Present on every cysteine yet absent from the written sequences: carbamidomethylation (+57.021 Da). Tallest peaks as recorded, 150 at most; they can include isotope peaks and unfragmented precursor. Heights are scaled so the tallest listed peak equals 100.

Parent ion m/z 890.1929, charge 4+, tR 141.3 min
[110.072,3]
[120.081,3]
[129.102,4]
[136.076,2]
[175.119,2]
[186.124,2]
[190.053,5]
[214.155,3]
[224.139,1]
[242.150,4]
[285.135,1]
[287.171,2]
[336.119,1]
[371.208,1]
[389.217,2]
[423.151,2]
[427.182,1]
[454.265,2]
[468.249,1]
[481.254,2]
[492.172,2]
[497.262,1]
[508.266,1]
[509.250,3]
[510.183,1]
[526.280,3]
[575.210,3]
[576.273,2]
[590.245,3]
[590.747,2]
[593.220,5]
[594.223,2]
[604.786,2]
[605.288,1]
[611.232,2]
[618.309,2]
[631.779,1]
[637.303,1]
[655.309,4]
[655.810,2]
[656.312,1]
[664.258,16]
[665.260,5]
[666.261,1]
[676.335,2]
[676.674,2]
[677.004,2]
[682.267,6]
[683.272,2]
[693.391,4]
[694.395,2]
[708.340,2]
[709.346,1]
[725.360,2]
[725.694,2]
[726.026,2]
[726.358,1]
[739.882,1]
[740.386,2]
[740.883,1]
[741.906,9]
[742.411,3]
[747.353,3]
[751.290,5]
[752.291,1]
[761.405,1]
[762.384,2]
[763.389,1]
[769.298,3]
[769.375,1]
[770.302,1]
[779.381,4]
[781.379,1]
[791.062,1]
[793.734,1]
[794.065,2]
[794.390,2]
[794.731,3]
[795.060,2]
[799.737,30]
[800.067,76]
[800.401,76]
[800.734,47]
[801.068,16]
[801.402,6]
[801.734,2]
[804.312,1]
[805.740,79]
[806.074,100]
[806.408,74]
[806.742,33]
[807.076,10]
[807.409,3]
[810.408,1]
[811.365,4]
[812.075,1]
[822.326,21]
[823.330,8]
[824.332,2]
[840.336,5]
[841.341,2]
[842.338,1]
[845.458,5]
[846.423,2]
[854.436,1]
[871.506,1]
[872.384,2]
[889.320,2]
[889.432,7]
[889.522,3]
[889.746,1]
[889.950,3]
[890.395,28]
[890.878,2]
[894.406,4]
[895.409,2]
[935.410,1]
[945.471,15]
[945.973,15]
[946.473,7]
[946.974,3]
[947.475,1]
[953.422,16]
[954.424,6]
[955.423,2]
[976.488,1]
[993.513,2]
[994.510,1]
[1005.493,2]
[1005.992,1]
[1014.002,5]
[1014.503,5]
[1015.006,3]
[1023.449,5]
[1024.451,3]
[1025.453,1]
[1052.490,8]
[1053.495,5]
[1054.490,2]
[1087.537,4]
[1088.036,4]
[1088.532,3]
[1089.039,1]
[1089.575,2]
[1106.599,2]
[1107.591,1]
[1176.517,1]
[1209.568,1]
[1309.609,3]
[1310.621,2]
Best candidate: [+42.0106]-DEIRNGPYRQLFHPEQLITGKEDAANNYAR 90%
Chemical formula: C155H237N47O50
Calculated monoisotopic mass: 3556.7447 Da
Precursor mass error: -0.6 ppm
Explained intensity: 43%
From protein: Tubulin alpha-4A chain (TUBA4A, P68366)
Protein's organism: Homo sapiens
Observed mass: 3556.742 Da
What each peak is: 110.072 imm H, 120.081 imm F, 136.076 imm Y, 175.119 y1+, 287.171 int. TGK, 389.217 int. QLF, 468.249 int. PEQL, 526.280 int. QLFH, 576.273 y10++, 604.786 y11++, 605.288 y11++ iso1, 637.303 y5+, 655.309 y12++, 655.810 y12++ iso1, 656.312 y12++ iso2, 676.335 y18+++, 676.674 y18+++ iso1, 677.004 y18+++ iso2, 708.340 y6+, 709.346 y6+ iso1, 725.360 y19+++, 725.694 y19+++ iso1, 726.026 y19+++ iso2, 726.358 y19+++ iso3, 779.381 y7+, 805.740 y21+++, 806.074 y21+++ iso1, 806.408 y21+++ iso2, 806.742 y21+++ iso3, 894.406 y8+, 895.409 y8+ iso1, 945.471 y17++, 945.973 y17++ iso1, 946.473 y17++ iso2, 946.974 y17++ iso3, 1005.493 y18-NH3++, 1005.992 y18-NH3++ iso1, 1014.002 y18++, 1014.503 y18++ iso1, 1015.006 y18++ iso2, 1023.449 y9+, 1024.451 y9+ iso1, 1025.453 y9+ iso2, 1087.537 y19++, 1088.036 y19++ iso1, 1088.532 y19++ iso2, 1089.039 y19++ iso3, 1309.609 y12+, 1310.621 y12+ iso1

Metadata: The sample was obtained from Homo sapiens. Sample conditions: material: cells; strain: 143B.TK- and its rho0 derivative (mixed); method: SILAC labelling, Q Exactive; silac mix: rho0 cells versus parental 143B.TK- cells. Acquired with HCD fragmentation.